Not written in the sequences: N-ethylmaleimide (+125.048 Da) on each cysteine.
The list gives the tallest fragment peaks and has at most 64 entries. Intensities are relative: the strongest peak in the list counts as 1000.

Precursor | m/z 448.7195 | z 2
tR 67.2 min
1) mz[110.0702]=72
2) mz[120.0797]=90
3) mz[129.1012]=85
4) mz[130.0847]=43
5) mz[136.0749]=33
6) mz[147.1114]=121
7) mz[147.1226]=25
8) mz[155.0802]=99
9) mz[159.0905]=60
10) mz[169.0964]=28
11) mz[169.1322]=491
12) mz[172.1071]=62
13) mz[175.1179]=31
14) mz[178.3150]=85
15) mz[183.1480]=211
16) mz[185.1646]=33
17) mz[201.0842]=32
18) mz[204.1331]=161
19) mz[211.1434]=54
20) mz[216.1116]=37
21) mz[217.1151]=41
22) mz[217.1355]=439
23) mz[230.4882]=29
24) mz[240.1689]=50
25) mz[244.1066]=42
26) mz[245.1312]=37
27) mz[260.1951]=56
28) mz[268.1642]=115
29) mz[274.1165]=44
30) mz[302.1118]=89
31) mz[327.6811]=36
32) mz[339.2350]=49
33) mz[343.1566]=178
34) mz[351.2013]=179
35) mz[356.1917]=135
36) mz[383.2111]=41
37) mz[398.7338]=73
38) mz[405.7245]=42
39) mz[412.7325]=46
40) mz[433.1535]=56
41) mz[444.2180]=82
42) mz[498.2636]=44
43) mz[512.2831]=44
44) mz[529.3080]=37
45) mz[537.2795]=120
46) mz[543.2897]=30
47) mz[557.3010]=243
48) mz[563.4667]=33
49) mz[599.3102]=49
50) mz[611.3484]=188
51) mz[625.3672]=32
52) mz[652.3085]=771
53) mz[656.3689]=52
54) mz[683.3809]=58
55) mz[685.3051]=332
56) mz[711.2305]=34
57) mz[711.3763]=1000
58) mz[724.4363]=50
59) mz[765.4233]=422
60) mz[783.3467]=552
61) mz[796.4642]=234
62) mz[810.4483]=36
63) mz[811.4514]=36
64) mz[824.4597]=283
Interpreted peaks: y1 +K 147.1114 | y2 +G 204.1331 | y3 +F 351.2013 | y4 +W 537.2795 | y5 +D 652.3085 | y6 +M 783.3467 | b2 +LM 245.1312 | y1-H2O 129.1012 | y1-NH3 130.0847 | a2 217.1355 | internal MDW 433.1535 | imm F 120.0797 | imm W 159.0905
Best match: LMDWFGK (prob. 0.99)
Mods: none; Matched intensity: 32%; Bond coverage: 6 of 6; Order not shown by the fragments: none

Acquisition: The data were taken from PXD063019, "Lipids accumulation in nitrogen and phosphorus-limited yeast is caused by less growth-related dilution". Species listed for the study: Yarrowia lipolytica and Rhodotorula toruloides. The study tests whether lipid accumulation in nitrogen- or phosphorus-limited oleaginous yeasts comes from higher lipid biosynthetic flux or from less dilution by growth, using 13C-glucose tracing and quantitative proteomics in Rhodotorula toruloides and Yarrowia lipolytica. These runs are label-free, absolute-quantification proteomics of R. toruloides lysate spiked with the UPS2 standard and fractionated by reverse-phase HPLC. Experimental condition: strain: IFO0880; material: cells; method: label-free data-dependent acquisition, Orbitrap Fusion Lumos. Peptides were generated by digestion with trypsin. Precursor fragmentation: HCD.